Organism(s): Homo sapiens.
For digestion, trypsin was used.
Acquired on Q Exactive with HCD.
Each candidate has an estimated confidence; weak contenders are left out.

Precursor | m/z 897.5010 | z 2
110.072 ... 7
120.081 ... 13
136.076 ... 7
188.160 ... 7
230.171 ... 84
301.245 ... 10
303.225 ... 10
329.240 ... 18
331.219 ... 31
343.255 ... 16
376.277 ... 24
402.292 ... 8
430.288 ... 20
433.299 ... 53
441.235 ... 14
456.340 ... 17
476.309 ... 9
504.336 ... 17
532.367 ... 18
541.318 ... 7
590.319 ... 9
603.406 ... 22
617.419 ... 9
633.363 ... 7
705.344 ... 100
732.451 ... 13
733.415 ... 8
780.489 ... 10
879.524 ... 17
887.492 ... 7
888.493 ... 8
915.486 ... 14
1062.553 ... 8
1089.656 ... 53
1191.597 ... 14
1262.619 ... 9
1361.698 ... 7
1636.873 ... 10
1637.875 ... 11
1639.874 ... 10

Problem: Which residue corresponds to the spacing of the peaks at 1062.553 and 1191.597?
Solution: A difference of 129.044 is observed; it matches glutamate (E), residue mass 129.043.

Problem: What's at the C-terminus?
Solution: K = lysine.

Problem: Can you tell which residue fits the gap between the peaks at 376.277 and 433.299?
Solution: Here the gap is 57.022, a match for glycine (G) with its residue mass of 57.021.

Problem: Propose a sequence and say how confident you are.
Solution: [TMT6plex]-TVC[Carbamidomethyl]DPLFEAVGK[TMT6plex] (near certain)

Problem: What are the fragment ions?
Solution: 120.081 imm. F, 230.171 tag ion, 303.225 a1, 331.219 b1, 376.277 y1, 402.292 a2, 430.288 b2, 433.299 y2, 532.367 y3, 590.319 b3, 603.406 y4, 705.344 b4, 732.451 y5, 879.524 y6, 887.492 a6, 888.493 precursor-H2O++, 915.486 b6, 1062.553 b7, 1089.656 y8, 1191.597 b8, 1361.698 b10

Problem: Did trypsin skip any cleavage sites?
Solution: None present.

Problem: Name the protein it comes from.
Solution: Caveolin-1 (CAV1, Q03135), residues 154 to 165.

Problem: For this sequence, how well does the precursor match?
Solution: Since the calculated m/z is 897.4972, the error works out to +4.2 ppm.